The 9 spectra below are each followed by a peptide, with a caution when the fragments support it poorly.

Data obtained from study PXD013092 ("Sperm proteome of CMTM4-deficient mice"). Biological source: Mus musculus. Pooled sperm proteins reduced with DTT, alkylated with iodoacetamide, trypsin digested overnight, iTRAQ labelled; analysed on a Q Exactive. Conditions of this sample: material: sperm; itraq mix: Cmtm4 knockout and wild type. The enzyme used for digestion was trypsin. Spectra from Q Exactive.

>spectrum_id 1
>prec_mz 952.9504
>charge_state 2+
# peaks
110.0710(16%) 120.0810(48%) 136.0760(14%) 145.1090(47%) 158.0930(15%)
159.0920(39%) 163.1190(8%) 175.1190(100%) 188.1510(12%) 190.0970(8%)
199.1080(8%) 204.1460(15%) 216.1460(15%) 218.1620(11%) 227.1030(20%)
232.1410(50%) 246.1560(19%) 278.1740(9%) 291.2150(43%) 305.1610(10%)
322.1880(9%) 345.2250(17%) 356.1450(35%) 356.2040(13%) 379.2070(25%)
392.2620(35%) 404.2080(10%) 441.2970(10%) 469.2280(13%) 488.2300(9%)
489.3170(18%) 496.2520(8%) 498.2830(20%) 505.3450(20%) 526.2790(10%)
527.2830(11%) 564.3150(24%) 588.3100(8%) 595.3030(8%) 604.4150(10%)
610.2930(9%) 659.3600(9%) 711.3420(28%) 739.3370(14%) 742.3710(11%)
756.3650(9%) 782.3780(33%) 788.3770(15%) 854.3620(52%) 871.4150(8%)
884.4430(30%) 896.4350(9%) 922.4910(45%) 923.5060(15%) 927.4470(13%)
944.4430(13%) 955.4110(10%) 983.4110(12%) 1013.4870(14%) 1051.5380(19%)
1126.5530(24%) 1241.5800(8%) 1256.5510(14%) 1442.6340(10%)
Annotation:
175.12,y1
854.36,b6
232.14,b1
120.08,F immonium
145.11,tag ion
922.49,y7
159.09,W immonium
711.34,a5
1051.54,y8
345.23,b2
158.09,y1-NH3
204.15,a1
739.34,b5
944.44,precursor-NH3++
983.41,b7
955.41,a7
526.28,y8++
305.16,y2-NH3
610.29,b4
322.19,y2
488.23,int PGFW
496.25,b3
Leading candidate: (+144.10)-SLENEDEPGFWLFR with a sodium ion in place of a proton (+21.982 Da) (unlocalised)
Est. probability: 0.90
Organism: Mus musculus

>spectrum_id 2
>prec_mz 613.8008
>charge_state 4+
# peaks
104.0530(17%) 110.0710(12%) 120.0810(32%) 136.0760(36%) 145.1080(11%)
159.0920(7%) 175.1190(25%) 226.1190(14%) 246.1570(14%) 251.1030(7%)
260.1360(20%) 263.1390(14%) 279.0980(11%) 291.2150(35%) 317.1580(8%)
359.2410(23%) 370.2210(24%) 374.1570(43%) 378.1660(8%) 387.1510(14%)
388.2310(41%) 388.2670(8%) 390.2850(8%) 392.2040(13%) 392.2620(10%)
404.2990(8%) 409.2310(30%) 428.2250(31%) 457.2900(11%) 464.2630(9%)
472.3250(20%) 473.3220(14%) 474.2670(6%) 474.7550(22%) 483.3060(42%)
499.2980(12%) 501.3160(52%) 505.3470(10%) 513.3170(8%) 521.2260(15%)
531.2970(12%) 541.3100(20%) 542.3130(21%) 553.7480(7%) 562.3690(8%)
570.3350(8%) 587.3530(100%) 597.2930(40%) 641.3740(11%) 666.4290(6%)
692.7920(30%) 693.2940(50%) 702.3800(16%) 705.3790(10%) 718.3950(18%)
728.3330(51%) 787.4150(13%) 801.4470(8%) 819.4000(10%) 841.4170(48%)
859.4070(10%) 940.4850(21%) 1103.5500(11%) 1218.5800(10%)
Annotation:
587.35,b4
728.33,y6
841.42,y7
597.29,y5
136.08,Y immonium
409.23,y3
175.12,y1
359.24,b2
940.49,y8
472.33,b3
718.40,b5
104.05,M immonium
246.16,b1
387.15,int N(+0.98)GVD
392.20,y3-NH3
787.42,b6-H2O
110.07,H immonium
1103.55,y9
145.11,tag ion
1218.58,y10
378.17,int VDY
Leading candidate: (+144.10)-TIIDMSSAN(+0.98)GVDYVIMGMPHR
Est. probability: 0.85
Modifications: an iTRAQ 4-plex tag on the N-terminus and deamidation on N9
Organism: Mus musculus
Stretches of unproven order: S6-V11, G17-M18, P19-H20

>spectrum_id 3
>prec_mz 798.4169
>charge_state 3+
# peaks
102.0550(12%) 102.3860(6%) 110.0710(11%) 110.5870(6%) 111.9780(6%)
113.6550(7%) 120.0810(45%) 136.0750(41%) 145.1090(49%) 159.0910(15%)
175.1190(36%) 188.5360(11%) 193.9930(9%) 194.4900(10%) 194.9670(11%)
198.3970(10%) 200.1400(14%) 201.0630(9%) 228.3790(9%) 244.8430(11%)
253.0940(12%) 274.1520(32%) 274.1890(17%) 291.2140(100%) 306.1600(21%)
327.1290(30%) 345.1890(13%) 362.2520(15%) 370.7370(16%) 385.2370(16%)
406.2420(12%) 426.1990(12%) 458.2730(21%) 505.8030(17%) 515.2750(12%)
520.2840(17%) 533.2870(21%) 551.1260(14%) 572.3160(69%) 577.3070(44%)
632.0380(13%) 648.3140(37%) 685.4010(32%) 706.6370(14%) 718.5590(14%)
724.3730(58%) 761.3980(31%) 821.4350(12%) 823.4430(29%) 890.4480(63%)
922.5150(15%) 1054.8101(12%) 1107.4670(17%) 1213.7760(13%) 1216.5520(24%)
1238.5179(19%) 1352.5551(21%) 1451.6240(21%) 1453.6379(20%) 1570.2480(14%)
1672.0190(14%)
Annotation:
291.21,y1
890.45,b7
724.37,y5
145.11,tag ion
120.08,F immonium
577.31,y4
648.31,b5
761.40,b6
327.13,int PDN
823.44,y6
1216.55,b10
533.29,b4
520.28,y3
274.19,y1-NH3
922.52,y7
515.28,b4-H2O
102.06,E immonium
426.20,int PDNV
406.24,y2
Leading candidate: (+144.10)-GMSLN(+0.98)LEPDNVGVVVFGNDK(+144.10)
Est. probability: 0.99
Modifications: an iTRAQ 4-plex tag on the N-terminus, deamidation on N5 and an iTRAQ 4-plex tag on K20
Organism: Mus musculus
Stretches of unproven order: G1-L4, P8-N10, V11-V13

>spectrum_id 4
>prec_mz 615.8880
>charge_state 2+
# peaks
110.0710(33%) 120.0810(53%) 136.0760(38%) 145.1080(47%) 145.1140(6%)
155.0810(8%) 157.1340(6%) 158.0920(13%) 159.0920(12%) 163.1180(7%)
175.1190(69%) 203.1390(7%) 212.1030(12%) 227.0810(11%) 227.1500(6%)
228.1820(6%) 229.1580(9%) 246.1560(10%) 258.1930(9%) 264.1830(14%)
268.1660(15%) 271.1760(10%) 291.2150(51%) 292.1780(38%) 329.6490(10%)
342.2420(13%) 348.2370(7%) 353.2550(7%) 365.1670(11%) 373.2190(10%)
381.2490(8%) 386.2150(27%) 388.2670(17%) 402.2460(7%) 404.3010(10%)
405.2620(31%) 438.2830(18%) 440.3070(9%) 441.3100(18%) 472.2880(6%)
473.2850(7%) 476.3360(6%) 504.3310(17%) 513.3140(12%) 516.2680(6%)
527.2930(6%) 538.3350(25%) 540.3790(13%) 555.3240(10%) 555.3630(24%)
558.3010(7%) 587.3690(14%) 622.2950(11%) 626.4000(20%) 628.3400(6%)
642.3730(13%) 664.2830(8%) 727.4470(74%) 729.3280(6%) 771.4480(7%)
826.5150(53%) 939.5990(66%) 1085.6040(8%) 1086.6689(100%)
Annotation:
727.45,y7
175.12,y1
939.60,y9
826.52,y8
120.08,F immonium
145.11,tag ion
292.18,b1
405.26,b2
538.34,y5-NH3
555.36,y5
626.40,y6
504.33,b3
268.17,int PGI
264.18,a1
587.37,b4-H2O
158.09,y1-NH3
271.18,y2-NH3
155.08,int PG
381.25,int PGII
476.34,a3
Leading candidate: (+144.10)-FLVTAPGIIR
Est. probability: 0.99
Modifications: an iTRAQ 4-plex tag on the N-terminus
Organism: Mus musculus
Stretches of unproven order: P6-I9

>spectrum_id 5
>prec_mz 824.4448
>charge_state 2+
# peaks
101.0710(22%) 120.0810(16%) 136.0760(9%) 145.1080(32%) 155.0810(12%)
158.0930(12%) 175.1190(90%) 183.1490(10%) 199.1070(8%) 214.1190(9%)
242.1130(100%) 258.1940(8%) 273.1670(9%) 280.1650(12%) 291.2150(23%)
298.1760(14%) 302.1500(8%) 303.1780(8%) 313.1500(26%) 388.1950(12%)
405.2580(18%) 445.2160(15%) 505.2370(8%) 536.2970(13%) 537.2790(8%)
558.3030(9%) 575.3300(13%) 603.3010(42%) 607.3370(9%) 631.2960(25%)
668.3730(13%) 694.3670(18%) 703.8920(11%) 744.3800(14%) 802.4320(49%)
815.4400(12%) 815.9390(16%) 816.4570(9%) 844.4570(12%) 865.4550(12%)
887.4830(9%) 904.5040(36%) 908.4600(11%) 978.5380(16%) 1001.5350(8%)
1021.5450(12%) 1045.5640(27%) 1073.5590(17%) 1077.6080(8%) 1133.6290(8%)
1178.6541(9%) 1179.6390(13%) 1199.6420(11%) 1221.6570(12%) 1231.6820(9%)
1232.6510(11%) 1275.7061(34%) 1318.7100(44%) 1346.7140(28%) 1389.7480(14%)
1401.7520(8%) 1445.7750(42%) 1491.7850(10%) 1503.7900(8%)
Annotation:
603.30,a4
904.50,y7
145.11,tag ion
631.30,b4
291.22,y1
101.07,Q immonium
405.26,y2
694.37,y5
815.94,precursor-H2O++ M+1
445.22,b3
744.38,b5
536.30,y3
815.44,precursor-H2O++
388.20,b2
273.17,b1
607.34,y4
887.48,y7-NH3
Leading candidate: (+144.10)-QN(+0.98)GWLPISAMNK(+144.10)
Est. probability: 0.98
Modifications: an iTRAQ 4-plex tag on the N-terminus, deamidation on N2 and an iTRAQ 4-plex tag on K12
Organism: Mus musculus
Stretches of unproven order: P6-I7

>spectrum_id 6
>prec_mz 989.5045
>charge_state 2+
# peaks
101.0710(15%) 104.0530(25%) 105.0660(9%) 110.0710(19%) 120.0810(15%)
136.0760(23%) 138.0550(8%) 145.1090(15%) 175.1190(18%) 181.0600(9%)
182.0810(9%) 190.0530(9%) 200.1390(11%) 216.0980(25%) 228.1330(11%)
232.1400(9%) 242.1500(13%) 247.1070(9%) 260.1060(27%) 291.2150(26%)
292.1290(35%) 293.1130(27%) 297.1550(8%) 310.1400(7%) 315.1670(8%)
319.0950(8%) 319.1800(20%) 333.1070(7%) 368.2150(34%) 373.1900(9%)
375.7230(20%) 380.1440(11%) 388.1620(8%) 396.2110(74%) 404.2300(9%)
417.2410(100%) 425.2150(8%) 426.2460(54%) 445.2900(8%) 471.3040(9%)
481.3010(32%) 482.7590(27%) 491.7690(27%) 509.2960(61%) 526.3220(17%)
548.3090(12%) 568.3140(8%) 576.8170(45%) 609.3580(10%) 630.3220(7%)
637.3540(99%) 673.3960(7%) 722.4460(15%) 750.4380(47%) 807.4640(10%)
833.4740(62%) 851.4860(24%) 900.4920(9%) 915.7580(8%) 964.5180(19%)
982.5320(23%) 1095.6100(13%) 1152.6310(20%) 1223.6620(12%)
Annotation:
637.35,b5
396.21,b3
833.47,b7-H2O
509.30,b4
750.44,b6
576.82,b10++
292.13,y2-H2O
368.22,a3
481.30,a4
491.77,b8++
260.11,int MQ
293.11,y2-NH3
482.76,b8-H2O++
216.10,int SQ
104.05,M immonium
851.49,b7
982.53,b8
136.08,Y immonium
1152.63,b10
964.52,b8-H2O
110.07,H immonium
145.11,tag ion
722.45,a6
101.07,Q immonium
1095.61,b9
242.15,int LQ
1223.66,b11
548.31,b9++
228.13,int QV
380.14,y3-NH3
200.14,int QV-CO
609.36,a5
373.19,int MLGA
182.08,y1
315.17,int QVS
388.16,int GAMQ
297.16,int QVS-H2O
310.14,y2
Leading candidate: (+144.10)-GGHLQLTMLGAMQVSQY
Est. probability: 0.99
Modifications: an iTRAQ 4-plex tag on the N-terminus
Stretches of unproven order: G1-H3, M12-S15

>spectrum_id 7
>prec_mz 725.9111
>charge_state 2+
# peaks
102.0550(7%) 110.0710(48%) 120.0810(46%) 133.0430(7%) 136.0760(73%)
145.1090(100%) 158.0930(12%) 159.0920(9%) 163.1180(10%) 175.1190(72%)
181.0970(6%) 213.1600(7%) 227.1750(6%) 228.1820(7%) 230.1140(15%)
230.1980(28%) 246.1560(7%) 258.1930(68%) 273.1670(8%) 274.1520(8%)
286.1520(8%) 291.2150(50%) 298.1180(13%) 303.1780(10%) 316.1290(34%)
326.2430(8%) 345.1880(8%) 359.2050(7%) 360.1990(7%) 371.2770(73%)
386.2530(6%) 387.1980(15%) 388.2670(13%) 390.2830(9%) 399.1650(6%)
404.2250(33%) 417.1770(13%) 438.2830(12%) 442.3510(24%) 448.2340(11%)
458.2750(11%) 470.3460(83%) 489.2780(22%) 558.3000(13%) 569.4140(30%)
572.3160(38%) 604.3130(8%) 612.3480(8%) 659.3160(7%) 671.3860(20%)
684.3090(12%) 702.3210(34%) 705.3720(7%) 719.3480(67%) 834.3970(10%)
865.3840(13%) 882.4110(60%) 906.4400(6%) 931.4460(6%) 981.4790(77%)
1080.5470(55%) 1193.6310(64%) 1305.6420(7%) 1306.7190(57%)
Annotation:
145.11,tag ion
470.35,b3
981.48,y7
371.28,b2
136.08,Y immonium
175.12,y1
258.19,b1
719.35,y5
1193.63,y9
882.41,y6
1080.55,y8
316.13,int PW(+31.99)
702.32,y5-NH3
404.23,y3
569.41,b4
230.20,a1
442.35,a3
230.11,int TQ
387.20,y3-NH3
865.38,y6-NH3
417.18,int PW(+31.99)T
158.09,y1-NH3
303.18,y2
159.09,W immonium
286.15,y2-NH3
213.16,int LV
399.17,int PW(+31.99)T-H2O
Leading candidate: (+144.10)-LLVVYPW(+31.99)TQR
Est. probability: 0.90
Modifications: an iTRAQ 4-plex tag on the N-terminus and dioxidation on W7
Stretches of unproven order: P6-W7

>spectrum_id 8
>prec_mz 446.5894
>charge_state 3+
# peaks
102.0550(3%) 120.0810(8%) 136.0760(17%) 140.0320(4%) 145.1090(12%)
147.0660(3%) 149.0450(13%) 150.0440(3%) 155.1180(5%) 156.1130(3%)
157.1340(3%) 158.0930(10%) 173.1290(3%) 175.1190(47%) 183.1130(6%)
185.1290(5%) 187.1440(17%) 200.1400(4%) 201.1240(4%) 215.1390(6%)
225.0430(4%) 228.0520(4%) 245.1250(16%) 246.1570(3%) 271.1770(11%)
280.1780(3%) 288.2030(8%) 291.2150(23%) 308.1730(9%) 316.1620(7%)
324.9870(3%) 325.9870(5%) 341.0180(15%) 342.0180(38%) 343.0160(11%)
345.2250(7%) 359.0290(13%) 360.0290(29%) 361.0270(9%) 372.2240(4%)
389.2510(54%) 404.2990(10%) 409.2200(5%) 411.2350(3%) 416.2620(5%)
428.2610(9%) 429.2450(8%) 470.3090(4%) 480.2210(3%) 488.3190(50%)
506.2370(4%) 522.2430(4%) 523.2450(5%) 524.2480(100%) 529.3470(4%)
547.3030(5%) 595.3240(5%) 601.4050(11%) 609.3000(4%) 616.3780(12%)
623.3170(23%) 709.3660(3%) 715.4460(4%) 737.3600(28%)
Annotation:
524.25,b3
389.25,y3
488.32,y4
175.12,y1
737.36,b5
623.32,b4
187.14,int TI-CO
136.08,Y immonium
145.11,tag ion
271.18,y2-NH3
601.41,y5
158.09,y1-NH3
308.17,b1
288.20,y2
215.14,int TI
183.11,int VT-H2O
409.22,b2
595.32,a4
715.45,y6
470.31,y4-H2O
372.22,y3-NH3
201.12,int VT
506.24,b3-H2O
709.37,a5
173.13,int VT-CO
280.18,a1
Leading candidate: (+144.10)-YTDVNIVTIR
Est. probability: 0.99
Modifications: an iTRAQ 4-plex tag on the N-terminus
Organism: Mus musculus
Stretches of unproven order: none

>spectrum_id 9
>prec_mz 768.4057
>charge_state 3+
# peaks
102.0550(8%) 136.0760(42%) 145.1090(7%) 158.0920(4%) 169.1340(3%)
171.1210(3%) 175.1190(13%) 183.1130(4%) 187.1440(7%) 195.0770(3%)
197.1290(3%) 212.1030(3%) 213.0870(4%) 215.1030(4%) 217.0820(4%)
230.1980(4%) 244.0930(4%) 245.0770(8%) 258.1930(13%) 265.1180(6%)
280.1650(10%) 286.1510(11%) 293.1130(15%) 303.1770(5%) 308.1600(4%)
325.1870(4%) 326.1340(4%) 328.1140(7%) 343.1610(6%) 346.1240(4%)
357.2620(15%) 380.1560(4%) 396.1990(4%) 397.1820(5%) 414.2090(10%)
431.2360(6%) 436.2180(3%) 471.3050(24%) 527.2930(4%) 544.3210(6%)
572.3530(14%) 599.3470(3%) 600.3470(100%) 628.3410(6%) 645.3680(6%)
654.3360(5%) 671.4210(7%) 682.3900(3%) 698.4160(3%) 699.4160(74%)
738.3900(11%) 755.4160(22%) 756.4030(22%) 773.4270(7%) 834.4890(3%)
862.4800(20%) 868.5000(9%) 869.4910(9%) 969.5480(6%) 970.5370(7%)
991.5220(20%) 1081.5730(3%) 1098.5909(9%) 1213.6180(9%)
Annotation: none
Leading candidate: no confident match